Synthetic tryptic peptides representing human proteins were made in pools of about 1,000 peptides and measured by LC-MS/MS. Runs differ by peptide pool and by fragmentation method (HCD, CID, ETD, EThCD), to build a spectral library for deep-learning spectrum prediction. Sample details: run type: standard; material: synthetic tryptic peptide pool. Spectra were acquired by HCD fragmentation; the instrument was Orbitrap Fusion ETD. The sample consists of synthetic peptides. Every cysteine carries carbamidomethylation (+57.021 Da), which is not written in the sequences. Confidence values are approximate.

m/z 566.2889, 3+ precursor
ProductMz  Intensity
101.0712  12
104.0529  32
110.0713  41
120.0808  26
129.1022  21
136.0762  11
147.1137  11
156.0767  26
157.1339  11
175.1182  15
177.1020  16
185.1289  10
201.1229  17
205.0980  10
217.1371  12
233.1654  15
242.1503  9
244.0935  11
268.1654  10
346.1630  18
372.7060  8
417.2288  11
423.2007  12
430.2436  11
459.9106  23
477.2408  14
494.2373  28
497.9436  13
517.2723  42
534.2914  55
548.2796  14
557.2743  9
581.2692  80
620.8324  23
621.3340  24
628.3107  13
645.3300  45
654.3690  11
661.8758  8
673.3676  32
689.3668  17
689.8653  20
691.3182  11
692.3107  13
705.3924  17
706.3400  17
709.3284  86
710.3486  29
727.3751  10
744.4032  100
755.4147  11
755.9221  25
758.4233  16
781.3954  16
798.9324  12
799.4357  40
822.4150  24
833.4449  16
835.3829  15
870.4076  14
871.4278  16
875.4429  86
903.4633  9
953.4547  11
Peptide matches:
1) KNYAPVAMLQSAM[+15.9949]TR (firm, 99%)
Modifications: oxidation on M13 | Chemical formula: C72H121N21O22S2 | Calculated monoisotopic mass: 1695.8436 Da | Backbone bonds with an ion: 9 of 14 | Precursor neutral mass: 1695.845 Da | Stretches of unproven order: K1-A4, P5-V6, M13-T14
Ions assigned: imm. Q at 101.0712 | imm. M at 104.0529 | imm. Y at 136.0762 | y1 at 175.1182 | internal-LQ at 242.1503 | internal-APV at 268.1654 | y6-H2O++ at 346.1630 | b7++ at 372.7060 | y3 at 423.2007 | y4-CH4SO at 430.2436 | b4 at 477.2408 | y4 at 494.2373 | y5-CH4SO at 517.2723 | b5-NH3 at 557.2743 | y5 at 581.2692 | y6-CH4SO at 645.3300 | b6 at 673.3676 | y6-H2O at 691.3182 | y6-NH3 at 692.3107 | y6 at 709.3284 | b7-NH3 at 727.3751 | b7 at 744.4032 | y7-CH4SO at 758.4233 | y7 at 822.4150 | b8 at 875.4429 | y8 at 953.4547